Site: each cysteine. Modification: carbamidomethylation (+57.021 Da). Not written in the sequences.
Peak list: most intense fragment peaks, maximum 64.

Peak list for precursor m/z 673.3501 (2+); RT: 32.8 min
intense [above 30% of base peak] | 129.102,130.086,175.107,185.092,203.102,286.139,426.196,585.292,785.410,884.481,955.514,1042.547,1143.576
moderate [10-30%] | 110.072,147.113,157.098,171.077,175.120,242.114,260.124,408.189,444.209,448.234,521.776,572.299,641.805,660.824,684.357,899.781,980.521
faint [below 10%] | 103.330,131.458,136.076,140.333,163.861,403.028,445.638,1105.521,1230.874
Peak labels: 175.12 -> y1, 448.23 -> y3, 585.29 -> y4, 684.36 -> y5, 785.41 -> y6, 884.48 -> y7, 955.51 -> y8, 1042.55 -> y9, 521.78 -> y9^2, 572.30 -> y10^2, 203.10 -> b2, 185.09 -> b2-H2O, 286.14 -> b3-H2O, 444.21 -> b5-H2O, 175.11 -> a2, 242.11 -> int. TSA-H2O, 260.12 -> int. TSA, 110.07 -> Imm-H
Proposed sequence: TTTSAVTVHCLR, very strong, 99%
Monoisotopic mass: 1344.6820 Da; Error: +2.7 ppm; Share of listed intensity explained: 65%; Backbone bonds with an ion: 9 of 11; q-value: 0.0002; Precursor neutral mass: 1344.686 Da

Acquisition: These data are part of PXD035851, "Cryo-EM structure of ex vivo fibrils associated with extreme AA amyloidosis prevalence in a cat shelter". The biological material was derived from Felis catus. Kidney amyloid fibrils extracted by collagenase digestion, Tris-EDTA homogenisation and water extraction; urea/DTT solubilised, alkylated, trypsin digested, C18 cleanup; nanoLC C18 70 min gradient, Q Exactive positive mode, top-10 HCD DDA. Sample conditions: strain: domestic short hair; material: kidney; health: AA amyloidosis with renal failure; setting: animal shelter. Protease for the digest: trypsin. The spectra come from Q Exactive, and fragmentation was by HCD.